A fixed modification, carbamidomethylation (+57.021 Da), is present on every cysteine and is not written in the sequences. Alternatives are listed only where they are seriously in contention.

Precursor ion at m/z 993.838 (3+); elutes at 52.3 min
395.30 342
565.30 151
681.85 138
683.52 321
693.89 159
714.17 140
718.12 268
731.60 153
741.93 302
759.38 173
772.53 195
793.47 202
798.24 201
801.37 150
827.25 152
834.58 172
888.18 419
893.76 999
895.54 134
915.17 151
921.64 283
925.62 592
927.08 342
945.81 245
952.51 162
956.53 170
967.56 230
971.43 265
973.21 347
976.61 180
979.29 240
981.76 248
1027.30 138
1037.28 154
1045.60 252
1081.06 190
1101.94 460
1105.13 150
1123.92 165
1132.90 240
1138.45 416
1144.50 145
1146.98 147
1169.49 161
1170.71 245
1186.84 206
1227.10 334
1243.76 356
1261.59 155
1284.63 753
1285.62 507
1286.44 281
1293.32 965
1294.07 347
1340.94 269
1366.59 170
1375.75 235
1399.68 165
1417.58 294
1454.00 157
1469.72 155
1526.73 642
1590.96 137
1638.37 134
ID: TKELGPEAVINSTIGALM[+15.9949]DDDGELVTFK, 0.99
Modifications: oxidation on M18; Matched intensity: 33%; Backbone bonds with an ion: 12 of 27; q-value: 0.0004; Neutral mass: 2978.492 Da
Ion assignments:
* 1293.32 = b25++
* 1526.73 = y14
* 925.62 = b9
* 1285.62 = y11
* 1138.45 = y10
* 1243.76 = b24++
* 395.30 = y3
* 1417.58 = b27++
* 921.64 = b18++
* 1286.44 = y11 13C
* 971.43 = y18++
* 979.29 = b19++
* 1375.75 = y26++
* 793.47 = y7
* 1469.72 = y13

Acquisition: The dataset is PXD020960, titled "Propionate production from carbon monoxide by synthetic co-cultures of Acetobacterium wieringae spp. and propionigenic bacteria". The study's record names Acetobacterium wieringae and Anaerotignum neopropionicum DSM 3847. Experimental condition: strain: Acetobacterium wieringae strain JM + Anaerotignum neopropionicum DSM 3847; material: cell pellet; treatment: carbon monoxide with 20 mM acetate; medium: basal medium with 1 mM formate, 0.1 g/L yeast extract, 20 mM acetate, CO/N2/CO2 (50:30:20) headspace; time: day 4; extract: SDS lysate, in-gel trypsin digest; fraction: gel slice 2. Digested with trypsin. Data were collected with CID fragmentation on LTQ Orbitrap. The fragment scans are low resolution (about ±0.5 m/z).